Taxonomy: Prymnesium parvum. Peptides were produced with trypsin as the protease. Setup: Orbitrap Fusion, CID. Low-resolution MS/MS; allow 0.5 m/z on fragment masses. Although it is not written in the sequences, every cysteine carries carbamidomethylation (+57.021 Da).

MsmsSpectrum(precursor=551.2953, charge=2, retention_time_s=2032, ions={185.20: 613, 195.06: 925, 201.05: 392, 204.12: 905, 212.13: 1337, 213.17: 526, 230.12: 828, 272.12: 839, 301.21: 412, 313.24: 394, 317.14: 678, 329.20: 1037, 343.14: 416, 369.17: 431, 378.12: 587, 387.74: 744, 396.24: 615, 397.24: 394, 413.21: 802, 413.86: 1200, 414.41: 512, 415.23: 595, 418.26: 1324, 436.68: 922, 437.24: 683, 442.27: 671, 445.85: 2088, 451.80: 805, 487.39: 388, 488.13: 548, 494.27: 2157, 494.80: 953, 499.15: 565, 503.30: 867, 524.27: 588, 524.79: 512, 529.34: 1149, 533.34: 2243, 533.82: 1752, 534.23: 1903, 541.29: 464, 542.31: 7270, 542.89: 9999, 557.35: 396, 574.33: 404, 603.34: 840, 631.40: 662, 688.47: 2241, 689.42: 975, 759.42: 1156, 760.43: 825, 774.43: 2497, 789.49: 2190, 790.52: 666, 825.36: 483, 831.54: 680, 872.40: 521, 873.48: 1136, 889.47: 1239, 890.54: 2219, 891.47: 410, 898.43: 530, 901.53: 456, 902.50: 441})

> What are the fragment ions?
b2-NH3 195.06, y2 204.12, b2 212.13, b3 313.24, y3 317.14, b4-H2O 396.24, y4 418.26, y9^2 445.85, y10^2 494.27, precursor-H2O^2 542.31, y6 631.40, y7 688.47, y7 M+1 689.42, y8 789.49, y8 M+1 790.52, y9-NH3 873.48, y9 890.54, y9 M+1 891.47, b9 898.43

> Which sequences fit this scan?
NPTTGNVTLGK 0.99

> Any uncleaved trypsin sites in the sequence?
Zero.

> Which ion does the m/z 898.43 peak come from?
For m/z 898.43, the assignment is b9: the first 9 residues (NPTTGNVTL), charge 1+.